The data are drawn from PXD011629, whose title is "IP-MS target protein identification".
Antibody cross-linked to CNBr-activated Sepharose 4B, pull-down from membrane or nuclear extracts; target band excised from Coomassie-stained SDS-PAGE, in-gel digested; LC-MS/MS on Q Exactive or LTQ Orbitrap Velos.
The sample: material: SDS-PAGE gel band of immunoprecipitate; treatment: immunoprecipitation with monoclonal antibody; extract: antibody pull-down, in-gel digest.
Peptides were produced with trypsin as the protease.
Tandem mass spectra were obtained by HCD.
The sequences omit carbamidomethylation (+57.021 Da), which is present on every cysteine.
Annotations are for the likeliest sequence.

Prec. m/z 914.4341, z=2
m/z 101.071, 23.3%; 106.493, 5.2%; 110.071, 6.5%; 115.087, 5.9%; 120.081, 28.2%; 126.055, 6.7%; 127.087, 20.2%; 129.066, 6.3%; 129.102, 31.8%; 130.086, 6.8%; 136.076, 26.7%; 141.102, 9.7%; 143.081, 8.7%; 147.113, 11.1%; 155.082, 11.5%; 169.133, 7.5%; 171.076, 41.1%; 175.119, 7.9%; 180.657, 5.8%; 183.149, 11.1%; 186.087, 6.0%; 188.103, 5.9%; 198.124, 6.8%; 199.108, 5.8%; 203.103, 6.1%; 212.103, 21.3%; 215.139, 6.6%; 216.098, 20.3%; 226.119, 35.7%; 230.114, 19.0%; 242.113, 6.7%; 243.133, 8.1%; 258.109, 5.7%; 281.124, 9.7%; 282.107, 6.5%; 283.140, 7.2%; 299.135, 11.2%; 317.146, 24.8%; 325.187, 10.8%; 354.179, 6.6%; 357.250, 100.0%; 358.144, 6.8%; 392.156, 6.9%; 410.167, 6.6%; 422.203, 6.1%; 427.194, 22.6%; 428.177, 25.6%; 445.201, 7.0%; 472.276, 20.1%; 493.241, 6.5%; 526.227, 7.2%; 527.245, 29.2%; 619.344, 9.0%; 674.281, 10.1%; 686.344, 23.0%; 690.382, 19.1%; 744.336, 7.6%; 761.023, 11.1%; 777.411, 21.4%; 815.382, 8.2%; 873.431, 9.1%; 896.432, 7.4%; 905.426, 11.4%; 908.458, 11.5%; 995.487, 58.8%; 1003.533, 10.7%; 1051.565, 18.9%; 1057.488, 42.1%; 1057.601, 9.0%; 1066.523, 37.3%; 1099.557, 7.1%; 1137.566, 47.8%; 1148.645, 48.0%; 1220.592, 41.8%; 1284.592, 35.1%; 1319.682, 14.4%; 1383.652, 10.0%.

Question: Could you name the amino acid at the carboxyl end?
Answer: Lysine (K)

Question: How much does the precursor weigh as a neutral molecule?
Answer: 1826.854 Da, calculated as (m/z − 1.00728) × 2.

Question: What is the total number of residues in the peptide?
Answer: Peptide length = 17 residues.

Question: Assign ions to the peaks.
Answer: y1+ +K = 147.113 | y3+ +PL = 357.250 | y4+ +D = 472.276 | y5+ +F = 619.344 | y6+ +A = 690.382 | y7+ +S = 777.411 | y8+ +M = 908.458 | y9+ +S = 995.487 | y10+ +A = 1066.523 | y11+ +A = 1137.566 | y12+ +M[+15.9949] = 1284.592 | y13+ +V = 1383.652 | b2+ +QS = 216.098 | b3+ +T = 317.146 | b4+ +Q = 445.201 | y1-H2O+ = 129.102 | y1-NH3+ = 130.086 | y12-CH4SO+ = 1220.592 | b3-H2O+ = 299.135 | b4-H2O+ = 427.194 | b4-NH3+ = 428.177 | b5-NH3+ = 527.245 | b6-NH3+ = 674.281 | b7-H2O+ = 744.336 | a1+ = 101.071 | a2+ = 188.103 | p-H2O++ = 905.426 | internal AA-CO = 115.087 | internal AA = 143.081 | internal TQ-H2O = 212.103 | internal TQ = 230.114 | immonium F = 120.081

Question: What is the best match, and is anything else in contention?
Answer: QSTQVM[+15.9949]AASMSAFDPLK (99%)

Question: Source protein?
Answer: Protein TFG (TFG, Q92734, Homo sapiens), residues 156 to 172.

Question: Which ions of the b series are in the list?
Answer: b2, b3 and b4.

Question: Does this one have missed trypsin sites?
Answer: None were missed.

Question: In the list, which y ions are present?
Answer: y1, y3, y4, y5, y6, y7, y8, y9, y10, y11, y12 and y13.